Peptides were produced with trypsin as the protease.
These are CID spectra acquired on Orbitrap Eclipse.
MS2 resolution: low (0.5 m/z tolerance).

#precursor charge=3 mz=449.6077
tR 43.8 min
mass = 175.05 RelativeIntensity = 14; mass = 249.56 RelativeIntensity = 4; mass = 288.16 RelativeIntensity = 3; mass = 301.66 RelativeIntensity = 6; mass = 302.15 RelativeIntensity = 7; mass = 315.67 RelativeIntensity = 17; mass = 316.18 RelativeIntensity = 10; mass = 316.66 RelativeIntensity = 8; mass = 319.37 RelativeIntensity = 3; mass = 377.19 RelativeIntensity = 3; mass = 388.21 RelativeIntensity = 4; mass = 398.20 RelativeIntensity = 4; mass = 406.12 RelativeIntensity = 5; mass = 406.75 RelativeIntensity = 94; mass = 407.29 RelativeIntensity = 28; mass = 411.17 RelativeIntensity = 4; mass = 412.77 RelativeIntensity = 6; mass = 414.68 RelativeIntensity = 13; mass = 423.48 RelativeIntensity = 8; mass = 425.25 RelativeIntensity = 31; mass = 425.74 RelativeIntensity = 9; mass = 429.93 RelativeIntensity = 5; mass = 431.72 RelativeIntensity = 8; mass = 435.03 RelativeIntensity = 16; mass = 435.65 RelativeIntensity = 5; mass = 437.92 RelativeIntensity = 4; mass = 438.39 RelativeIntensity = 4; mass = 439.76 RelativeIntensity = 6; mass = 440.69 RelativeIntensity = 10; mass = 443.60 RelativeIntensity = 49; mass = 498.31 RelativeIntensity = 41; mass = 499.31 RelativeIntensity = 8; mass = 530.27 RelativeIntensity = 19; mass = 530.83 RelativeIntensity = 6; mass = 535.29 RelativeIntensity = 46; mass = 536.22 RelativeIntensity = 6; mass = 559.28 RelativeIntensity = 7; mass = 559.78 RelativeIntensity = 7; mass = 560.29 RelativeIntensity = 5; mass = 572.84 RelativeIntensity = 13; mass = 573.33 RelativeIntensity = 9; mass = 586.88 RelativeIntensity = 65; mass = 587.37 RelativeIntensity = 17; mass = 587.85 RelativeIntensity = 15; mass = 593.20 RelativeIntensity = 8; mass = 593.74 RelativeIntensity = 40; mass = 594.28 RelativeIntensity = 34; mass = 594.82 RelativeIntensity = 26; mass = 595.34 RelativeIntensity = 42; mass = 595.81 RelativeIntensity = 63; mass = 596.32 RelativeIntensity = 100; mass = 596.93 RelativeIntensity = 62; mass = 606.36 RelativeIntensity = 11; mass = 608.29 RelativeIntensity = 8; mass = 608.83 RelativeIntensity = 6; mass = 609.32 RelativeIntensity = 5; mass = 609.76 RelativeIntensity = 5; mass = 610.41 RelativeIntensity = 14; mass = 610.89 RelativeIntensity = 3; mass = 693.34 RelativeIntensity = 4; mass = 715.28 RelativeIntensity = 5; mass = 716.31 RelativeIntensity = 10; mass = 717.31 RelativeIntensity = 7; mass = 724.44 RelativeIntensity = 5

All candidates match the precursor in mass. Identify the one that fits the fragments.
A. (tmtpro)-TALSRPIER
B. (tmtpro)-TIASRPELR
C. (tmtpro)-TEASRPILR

Choose C, (tmtpro)-TEASRPILR. Series b and y, matched ions: 4 for A, 6 for B and 12 for C.

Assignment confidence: 0.99
Labelled peaks:
m/z 175.05: y(1)
m/z 288.16: y(2)
m/z 498.31: y(4)
m/z 406.75: y(7)^2+
m/z 535.29: b(2)
m/z 606.36: b(3)
m/z 693.34: b(4)
m/z 425.25: b(5)^2+
m/z 530.27: b(7)^2+
m/z 586.88: b(8)^2+
m/z 724.44: y(6)-NH3
m/z 443.60: precursor-H2O^3+
m/z 499.31: y(4) iso1
m/z 536.22: b(2) iso1